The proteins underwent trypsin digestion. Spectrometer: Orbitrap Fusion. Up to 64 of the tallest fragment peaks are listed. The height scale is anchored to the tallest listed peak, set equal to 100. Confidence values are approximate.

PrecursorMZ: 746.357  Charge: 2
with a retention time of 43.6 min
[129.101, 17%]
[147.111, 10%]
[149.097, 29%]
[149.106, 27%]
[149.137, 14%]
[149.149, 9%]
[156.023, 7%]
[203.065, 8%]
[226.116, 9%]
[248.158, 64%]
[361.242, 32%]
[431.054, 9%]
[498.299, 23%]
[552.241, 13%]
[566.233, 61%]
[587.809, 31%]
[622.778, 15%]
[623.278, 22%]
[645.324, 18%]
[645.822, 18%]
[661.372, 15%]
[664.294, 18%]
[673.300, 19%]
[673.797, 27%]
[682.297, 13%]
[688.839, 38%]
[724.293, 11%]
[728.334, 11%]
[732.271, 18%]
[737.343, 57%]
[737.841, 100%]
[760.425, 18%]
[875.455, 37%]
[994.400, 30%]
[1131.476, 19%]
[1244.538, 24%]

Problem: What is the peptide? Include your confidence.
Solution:
1) DSDGNKDVYHLTK, probability 99%

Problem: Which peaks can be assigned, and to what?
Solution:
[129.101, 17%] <y1-H2O>
[147.111, 10%] <y1>
[149.097, 29%] <unassigned>
[149.106, 27%] <unassigned>
[149.137, 14%] <unassigned>
[149.149, 9%] <unassigned>
[156.023, 7%] <unassigned>
[203.065, 8%] <b2>
[226.116, 9%] <unassigned>
[248.158, 64%] <y2>
[361.242, 32%] <y3>
[431.054, 9%] <unassigned>
[498.299, 23%] <y4>
[552.241, 13%] <unassigned>
[566.233, 61%] <b10++>
[587.809, 31%] <y10++>
[622.778, 15%] <b11++>
[623.278, 22%] <b11++ isotope>
[645.324, 18%] <y11++>
[645.822, 18%] <y11++ isotope>
[661.372, 15%] <unassigned>
[664.294, 18%] <b12-H2O++>
[673.300, 19%] <b12++>
[673.797, 27%] <b12++ isotope>
[682.297, 13%] <unassigned>
[688.839, 38%] <y12++>
[724.293, 11%] <unassigned>
[728.334, 11%] <unassigned>
[732.271, 18%] <b7>
[737.343, 57%] <prec-H2O++>
[737.841, 100%] <prec-NH3++>
[760.425, 18%] <y6>
[875.455, 37%] <y7>
[994.400, 30%] <b9>
[1131.476, 19%] <unassigned>
[1244.538, 24%] <b11>

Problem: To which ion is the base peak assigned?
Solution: The peak at m/z 737.841 comes from prec-NH3++, that is, the whole peptide after loss of ammonia.